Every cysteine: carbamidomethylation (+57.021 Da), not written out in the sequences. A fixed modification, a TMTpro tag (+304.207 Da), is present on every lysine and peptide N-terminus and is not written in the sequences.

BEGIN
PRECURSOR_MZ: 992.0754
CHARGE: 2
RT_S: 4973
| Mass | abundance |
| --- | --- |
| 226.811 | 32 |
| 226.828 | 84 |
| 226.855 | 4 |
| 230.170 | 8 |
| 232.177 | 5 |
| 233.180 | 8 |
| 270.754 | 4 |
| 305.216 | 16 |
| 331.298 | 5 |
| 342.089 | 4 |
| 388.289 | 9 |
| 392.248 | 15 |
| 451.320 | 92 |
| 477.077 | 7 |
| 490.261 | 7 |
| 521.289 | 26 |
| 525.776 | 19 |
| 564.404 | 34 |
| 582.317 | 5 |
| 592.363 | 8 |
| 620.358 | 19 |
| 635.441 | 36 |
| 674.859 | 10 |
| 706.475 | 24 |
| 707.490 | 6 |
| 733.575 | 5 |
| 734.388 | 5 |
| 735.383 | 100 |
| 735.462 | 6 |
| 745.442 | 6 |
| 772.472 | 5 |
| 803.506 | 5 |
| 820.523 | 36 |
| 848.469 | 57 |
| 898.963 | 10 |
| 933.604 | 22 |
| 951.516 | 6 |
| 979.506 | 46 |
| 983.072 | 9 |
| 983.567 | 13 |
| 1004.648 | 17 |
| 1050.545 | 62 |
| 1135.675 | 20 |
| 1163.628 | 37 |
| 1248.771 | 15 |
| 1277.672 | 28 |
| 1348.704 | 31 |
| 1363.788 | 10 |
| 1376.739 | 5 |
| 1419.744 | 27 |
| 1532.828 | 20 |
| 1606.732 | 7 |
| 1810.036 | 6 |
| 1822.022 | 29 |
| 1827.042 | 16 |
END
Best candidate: SEVDIMALNAAIK
Conf.: 99%
Modifications: only the fixed ones
Chemical formula: C75[13C]14H153N17[15N]4O26S
Calculated monoisotopic mass: 1982.1367 Da
Backbone bonds with an ion: 12 of 12
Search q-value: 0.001
From protein: Putative Mg chelatase (Bd2797, Q6MJI0)
Location: 22-34
Neutral mass: 1982.136 Da
Termini: one end was not made by the enzyme
Fragment ions:
451.32,y1
564.40,y2
635.44,y3
706.48,y4
820.52,y5
933.60,y6
1004.65,y7
1135.68,y8
1248.77,y9
1363.79,y10
392.25,b1
521.29,b2
620.36,b3
735.38,b4
848.47,b5
979.51,b6
1050.55,b7
1163.63,b8
1277.67,b9
1348.70,b10
1419.74,b11
1532.83,b12
592.36,a3
951.52,a6
983.07,precursor-H2O++
983.57,precursor-NH3++
305.22,cleaved tag

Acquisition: Protease: trypsin. Note that the instrument was Orbitrap Fusion Lumos.